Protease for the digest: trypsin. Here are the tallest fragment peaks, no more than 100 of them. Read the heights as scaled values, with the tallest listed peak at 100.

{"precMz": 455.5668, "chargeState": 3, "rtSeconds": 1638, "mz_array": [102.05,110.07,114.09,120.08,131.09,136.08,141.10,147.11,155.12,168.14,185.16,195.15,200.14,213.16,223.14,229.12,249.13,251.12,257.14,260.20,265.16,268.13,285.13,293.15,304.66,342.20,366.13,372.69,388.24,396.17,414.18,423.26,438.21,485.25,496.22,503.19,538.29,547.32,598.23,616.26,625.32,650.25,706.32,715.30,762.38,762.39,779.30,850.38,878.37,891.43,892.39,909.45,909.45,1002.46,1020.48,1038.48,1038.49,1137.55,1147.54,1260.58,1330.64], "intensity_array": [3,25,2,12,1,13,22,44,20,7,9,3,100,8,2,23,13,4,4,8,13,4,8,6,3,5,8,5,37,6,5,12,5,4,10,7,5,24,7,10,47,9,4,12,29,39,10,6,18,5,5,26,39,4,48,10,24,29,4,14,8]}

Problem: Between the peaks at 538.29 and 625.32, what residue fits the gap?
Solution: The residue matching the gap of 87.03 is serine (S), residue mass 87.03.

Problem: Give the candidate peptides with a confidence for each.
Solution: NIVEFHSDYIK
Certainty: firm, 99%
Could also be: -

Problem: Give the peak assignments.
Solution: 102.05: imm(E); 110.07: imm(H); 120.08: imm(F); 136.08: imm(Y); 147.11: y1; 185.16: internal IV-CO; 200.14: a2; 213.16: internal IV; 229.12: internal VE; 257.14: internal FH-CO; 260.20: y2; 285.13: internal FH; 342.20: internal IVE; 366.13: internal SDY; 372.69: y6-H2O^2+; 396.17: internal EFH-H2O; 414.18: internal EFH; 423.26: y3; 503.19: internal HSDY; 538.29: y4; 625.32: y5; 762.38: y6; 891.43: y7-H2O; 909.45: y7; 1020.48: y8-H2O; 1038.49: y8; 1137.55: y9

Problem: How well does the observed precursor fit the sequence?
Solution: m/z calculated: 455.5663. Resulting error: +1.0 ppm.